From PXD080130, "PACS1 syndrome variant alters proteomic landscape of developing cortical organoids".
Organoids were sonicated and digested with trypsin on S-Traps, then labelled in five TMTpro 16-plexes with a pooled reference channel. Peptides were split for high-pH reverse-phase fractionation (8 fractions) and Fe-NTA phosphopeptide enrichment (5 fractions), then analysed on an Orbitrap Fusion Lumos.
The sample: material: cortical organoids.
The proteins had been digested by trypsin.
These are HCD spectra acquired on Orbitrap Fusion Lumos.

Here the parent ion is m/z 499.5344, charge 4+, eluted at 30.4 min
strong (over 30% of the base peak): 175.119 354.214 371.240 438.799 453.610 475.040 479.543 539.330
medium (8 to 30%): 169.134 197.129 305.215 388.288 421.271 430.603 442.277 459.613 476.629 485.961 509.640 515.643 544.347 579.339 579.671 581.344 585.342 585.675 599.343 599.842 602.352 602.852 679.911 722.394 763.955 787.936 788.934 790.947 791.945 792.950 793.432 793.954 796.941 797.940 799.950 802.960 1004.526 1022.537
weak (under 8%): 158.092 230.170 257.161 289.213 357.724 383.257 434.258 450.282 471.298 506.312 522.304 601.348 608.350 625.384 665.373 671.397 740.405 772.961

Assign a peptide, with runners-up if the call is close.
* [TMTpro]-RK[TMTpro]PNAGGS[Phospho]PAPVR, probability 99%

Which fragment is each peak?
y1-NH3+ 158.092
int. PV-CO 169.134
y1+ 175.119
int. PV 197.129
y2-NH3+ 257.161
intact tag 305.215
y3-NH3+ 354.214
y3+ 371.240
b7+++ 430.603
b2-NH3++ 438.799
y4+ 442.277
precursor-H3PO4++++ 475.040
y5-NH3+ 522.304
y5+ 539.330
b4-NH3++ 544.347
y6-H3PO4+ 608.350
y7-H3PO4+ 665.373
b8-H3PO4++ 679.911
y8-H3PO4+ 722.394
b10-H3PO4++ 763.955
y9-H3PO4+ 793.432
y11-H3PO4+ 1004.526

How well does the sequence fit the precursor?
Theoretical m/z = 499.5341, thus error = +0.7 ppm.